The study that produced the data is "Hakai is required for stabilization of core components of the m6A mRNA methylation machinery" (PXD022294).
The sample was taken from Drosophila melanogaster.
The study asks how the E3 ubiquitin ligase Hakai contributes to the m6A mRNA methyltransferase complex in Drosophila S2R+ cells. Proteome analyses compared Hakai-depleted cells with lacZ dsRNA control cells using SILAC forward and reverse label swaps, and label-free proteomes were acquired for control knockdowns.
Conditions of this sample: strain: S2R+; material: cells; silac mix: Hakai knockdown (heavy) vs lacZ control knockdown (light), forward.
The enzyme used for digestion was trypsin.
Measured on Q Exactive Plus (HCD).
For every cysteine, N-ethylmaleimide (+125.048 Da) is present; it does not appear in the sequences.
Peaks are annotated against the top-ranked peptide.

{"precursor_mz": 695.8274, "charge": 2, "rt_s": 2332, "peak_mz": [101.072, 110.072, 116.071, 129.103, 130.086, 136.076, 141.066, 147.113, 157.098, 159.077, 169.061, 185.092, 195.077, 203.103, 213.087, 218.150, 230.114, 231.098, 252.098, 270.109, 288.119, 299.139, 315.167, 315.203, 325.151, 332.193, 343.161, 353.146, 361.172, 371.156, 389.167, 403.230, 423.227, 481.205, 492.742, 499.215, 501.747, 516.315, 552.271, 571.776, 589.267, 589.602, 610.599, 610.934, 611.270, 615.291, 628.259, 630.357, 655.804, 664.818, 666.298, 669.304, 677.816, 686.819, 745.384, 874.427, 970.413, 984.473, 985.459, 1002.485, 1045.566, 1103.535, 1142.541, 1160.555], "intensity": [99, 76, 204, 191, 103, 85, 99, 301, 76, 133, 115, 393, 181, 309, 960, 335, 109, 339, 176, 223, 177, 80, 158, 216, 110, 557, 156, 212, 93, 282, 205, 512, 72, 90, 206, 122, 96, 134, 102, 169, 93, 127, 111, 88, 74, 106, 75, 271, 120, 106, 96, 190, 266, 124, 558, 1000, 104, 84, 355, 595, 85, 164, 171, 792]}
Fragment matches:
  874.427 y8
  213.087 b2-H2O
  1160.555 y11
  1002.485 y9
  745.384 y7
  332.193 y3
  403.230 y4
  985.459 y9-NH3
  231.098 b2
  218.150 y2
  203.103 a2
  147.113 y1
  371.156 b4-H2O
  630.357 y6
  270.109 b3-H2O
  492.742 y9-H2O²⁺
  389.167 b4
  116.071 a1
  129.103 y1-H2O
  288.119 b3
  1142.541 y11-H2O
  571.776 y11-H2O²⁺
  1103.535 y10
  315.167 y3-NH3
  343.161 internal DNL
  516.315 y5
  159.077 internal GT
  686.819 p-H2O²⁺
  499.215 b5-H2O
  230.114 internal TQ
  615.291 y12-H2O²⁺
  970.413 b9-H2O
  130.086 y1-NH3
  552.271 y10²⁺
  141.066 internal GT-H2O
  101.072 imm Q
  501.747 y9²⁺
  361.172 a4
  984.473 y9-H2O
  628.259 b6-H2O
Rank 1: [+42.0106]-TSGTQEDNLANAK
Certainty: more likely than not
Precursor neutral mass: 1389.640 Da